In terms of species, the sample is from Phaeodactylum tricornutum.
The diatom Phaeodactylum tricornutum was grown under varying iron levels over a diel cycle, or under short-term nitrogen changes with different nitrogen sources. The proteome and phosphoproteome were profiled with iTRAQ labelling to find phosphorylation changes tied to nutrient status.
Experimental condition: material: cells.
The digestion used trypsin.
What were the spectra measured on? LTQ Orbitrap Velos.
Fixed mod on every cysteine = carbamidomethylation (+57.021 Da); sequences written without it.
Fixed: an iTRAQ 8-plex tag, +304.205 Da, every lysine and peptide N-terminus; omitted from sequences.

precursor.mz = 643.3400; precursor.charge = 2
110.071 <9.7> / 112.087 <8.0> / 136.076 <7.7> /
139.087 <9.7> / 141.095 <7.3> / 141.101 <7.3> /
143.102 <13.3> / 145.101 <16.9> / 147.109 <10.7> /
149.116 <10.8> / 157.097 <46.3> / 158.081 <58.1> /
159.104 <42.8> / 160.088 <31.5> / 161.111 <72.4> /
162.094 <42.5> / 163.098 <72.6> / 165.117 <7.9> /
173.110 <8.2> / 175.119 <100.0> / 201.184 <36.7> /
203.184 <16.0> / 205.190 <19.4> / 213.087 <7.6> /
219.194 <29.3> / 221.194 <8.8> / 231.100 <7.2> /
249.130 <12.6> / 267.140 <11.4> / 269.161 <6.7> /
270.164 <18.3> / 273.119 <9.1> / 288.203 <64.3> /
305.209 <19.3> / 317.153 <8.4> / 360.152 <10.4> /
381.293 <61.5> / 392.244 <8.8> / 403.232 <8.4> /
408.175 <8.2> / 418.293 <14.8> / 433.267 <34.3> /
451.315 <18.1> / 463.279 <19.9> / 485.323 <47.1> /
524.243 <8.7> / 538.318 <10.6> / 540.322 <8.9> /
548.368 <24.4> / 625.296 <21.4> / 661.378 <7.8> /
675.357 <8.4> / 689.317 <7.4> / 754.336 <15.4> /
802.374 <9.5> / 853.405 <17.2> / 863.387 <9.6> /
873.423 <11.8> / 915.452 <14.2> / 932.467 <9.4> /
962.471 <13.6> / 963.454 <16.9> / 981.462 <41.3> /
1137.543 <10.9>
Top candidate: QVETFSDR
ID confidence: 99%
Other possibilities: nothing close
Explained intensity: 17%
Cleavages seen: 5 of 7
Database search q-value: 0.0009
Protein's organism: Phaeodactylum tricornutum
Observed mass: 1284.665 Da
Stretches of unproven order: F5-D7
Fragment assignments:
112.087: Imm-R-NH3
175.119: y1
273.119: y2-NH3
360.152: y3-NH3
433.267: b1
524.243: y4
625.296: y5
661.378: b3
754.336: y6
853.405: y7